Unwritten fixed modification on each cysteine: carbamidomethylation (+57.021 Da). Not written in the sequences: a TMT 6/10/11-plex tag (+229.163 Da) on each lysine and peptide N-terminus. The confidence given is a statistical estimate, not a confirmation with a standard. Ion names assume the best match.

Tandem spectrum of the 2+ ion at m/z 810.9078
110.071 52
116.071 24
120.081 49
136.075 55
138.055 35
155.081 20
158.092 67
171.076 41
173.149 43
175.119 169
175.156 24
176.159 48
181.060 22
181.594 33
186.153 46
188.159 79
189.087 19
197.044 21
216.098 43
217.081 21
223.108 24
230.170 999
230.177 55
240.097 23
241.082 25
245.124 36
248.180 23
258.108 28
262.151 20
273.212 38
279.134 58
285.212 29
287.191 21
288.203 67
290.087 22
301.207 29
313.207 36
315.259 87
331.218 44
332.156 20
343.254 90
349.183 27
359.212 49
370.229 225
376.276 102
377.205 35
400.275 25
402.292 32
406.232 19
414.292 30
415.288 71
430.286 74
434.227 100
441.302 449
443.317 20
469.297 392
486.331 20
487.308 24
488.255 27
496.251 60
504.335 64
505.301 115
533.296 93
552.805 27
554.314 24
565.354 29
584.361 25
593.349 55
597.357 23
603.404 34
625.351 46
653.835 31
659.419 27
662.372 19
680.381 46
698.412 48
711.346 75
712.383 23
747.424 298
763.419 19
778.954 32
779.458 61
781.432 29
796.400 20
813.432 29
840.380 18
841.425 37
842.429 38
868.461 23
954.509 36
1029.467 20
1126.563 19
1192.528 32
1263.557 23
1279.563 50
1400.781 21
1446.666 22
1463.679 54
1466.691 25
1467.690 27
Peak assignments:
y1: 175.119
y2: 262.151
y3: 349.183
y4: 496.251
y7: 840.380
b1: 343.254
b2: 430.286
b3: 593.349
b4: 680.381
b5: 781.432
b6: 868.461
y1-NH3: 158.092
y2-NH3: 245.124
y3-NH3: 332.156
b4-H2O: 662.372
b5-H2O: 763.419
a1: 315.259
a2: 402.292
a3: 565.354
immonium F: 120.081
immonium Y: 136.075
intact tag: 230.170
Interpretation: LSYSTSQEFSSR, secure, 99%
Formula: C67[13C]4H110N17[15N]O25 | Calculated monoisotopic mass: 1619.7994 Da | Cleavages seen: 10 of 11 | Organism: Sus scrofa | Stretches of unproven order: Q7-E8

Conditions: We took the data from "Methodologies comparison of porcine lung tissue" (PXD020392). Species of origin: Sus scrofa domesticus. Recorded for this sample: material: lung tissue; tmt mix: control and hydrogen sulfide inhalation lung samples; fraction: fraction 4. Digestion of the proteins employed trypsin. Peptides were fragmented with HCD and the spectra were recorded on Orbitrap Fusion Lumos.